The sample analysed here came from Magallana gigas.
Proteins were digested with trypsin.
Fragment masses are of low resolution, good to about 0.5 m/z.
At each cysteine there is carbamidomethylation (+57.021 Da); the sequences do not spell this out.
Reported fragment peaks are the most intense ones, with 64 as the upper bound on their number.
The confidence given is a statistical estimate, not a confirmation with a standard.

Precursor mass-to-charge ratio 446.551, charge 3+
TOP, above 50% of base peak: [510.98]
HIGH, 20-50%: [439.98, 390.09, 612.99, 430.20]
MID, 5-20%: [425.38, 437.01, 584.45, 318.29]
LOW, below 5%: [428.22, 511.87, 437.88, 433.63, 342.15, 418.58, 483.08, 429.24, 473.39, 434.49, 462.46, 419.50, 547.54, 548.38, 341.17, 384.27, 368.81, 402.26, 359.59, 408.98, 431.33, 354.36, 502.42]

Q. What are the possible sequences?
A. IGM[Oxidation]PGNAAHPNSR
How sure: 99%

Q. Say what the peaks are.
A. 318.29 is b3, 390.09 is y11+++, 462.46 is y9++, 510.98 is y10++, 584.45 is y11++, 612.99 is y12++

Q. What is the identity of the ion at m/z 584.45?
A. The peak at m/z 584.45 is y11++: the last 11 residues (MPGNAAHPNSR), charge 2+.

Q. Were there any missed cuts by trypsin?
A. The peptide contains none.